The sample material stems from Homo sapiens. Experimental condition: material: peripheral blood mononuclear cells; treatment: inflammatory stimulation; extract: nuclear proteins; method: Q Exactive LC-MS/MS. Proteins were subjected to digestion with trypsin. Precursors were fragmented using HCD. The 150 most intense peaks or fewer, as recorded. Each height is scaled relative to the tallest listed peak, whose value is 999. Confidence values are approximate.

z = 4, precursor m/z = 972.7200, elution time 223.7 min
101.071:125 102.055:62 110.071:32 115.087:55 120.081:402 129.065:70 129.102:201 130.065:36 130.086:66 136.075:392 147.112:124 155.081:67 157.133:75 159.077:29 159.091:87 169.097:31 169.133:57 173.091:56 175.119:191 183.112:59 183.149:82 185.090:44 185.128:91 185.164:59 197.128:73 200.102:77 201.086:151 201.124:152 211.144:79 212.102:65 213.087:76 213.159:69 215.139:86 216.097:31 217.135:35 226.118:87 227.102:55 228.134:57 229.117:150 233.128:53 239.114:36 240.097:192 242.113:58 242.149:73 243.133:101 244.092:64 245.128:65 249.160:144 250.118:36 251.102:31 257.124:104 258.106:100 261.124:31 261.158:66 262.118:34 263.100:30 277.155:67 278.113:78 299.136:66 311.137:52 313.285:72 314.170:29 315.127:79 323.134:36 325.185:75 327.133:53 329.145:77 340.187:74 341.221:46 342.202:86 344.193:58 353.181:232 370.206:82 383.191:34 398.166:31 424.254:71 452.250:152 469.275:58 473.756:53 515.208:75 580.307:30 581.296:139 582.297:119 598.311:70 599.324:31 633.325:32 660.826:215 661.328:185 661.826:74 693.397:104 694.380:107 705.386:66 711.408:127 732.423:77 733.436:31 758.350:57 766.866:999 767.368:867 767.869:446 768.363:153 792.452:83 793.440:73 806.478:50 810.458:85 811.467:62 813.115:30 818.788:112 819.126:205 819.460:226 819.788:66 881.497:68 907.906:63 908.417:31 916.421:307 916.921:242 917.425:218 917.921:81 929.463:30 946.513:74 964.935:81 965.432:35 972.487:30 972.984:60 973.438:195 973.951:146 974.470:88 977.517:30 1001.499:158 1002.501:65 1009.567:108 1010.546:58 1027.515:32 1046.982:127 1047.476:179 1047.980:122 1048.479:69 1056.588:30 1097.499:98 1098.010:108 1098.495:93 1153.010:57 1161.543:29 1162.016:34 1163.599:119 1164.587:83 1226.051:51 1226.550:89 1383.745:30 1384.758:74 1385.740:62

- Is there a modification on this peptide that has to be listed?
  The answer is yes: carbamidomethylation on C24 and carbamidomethylation on C31.

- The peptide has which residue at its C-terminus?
  Arginine, written R.

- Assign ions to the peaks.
  y1: 175.119
y7: 946.513
y10(2+): 660.826
y12(2+): 766.866
y15(2+): 916.421
y17(2+): 1046.982
y18(2+): 1097.499
y20(2+): 1226.051
b2: 257.124
b3: 370.206
b4: 469.275
b5: 598.311
b8: 881.497
b9: 1010.546
y12-NH3(2+): 758.350
y15-NH3(2+): 907.906
y16-NH3(2+): 964.935
y19-NH3(2+): 1153.010
b2-H2O: 239.114
b2-NH3: 240.097
b3-NH3: 353.181
b4-NH3: 452.250
b5-H2O: 580.307
b5-NH3: 581.296
b6-H2O: 693.397
b6-NH3: 694.380
b7-H2O: 792.452
b7-NH3: 793.440
a1: 101.071
int. AE-CO: 173.091
int. PS: 185.090
int. LV-CO: 185.164
int. QA: 200.102
int. AE: 201.086
int. VE-CO: 201.124
int. NP: 212.102
int. DP: 213.087
int. LV: 213.159
int. EL-CO: 215.139
int. VE: 229.117
int. QL: 242.149
int. EL: 243.133
int. EQ: 258.106
int. FN: 262.118
int. QAD: 315.127
int. AEQ: 329.145
int. LVE: 342.202
imm(E): 102.055
imm(F): 120.081
y10(2+) isotope: 661.328
y10(2+) 2nd isotope: 661.826
y12(2+) isotope: 767.368
y12(2+) 2nd isotope: 767.869
y15(2+) isotope: 916.921
y15(2+) 2nd isotope: 917.425
y15(2+) 3rd isotope: 917.921
y16-NH3(2+) isotope: 965.432
y17(2+) isotope: 1047.476
y17(2+) 2nd isotope: 1047.980
y17(2+) 3rd isotope: 1048.479
y18(2+) isotope: 1098.010
y20(2+) isotope: 1226.550

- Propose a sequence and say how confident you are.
  QQLVELVAEQADLEQTFNPSDPDC[Carbamidomethyl]VDRLLQC[Carbamidomethyl]TR
Conf.: 0.99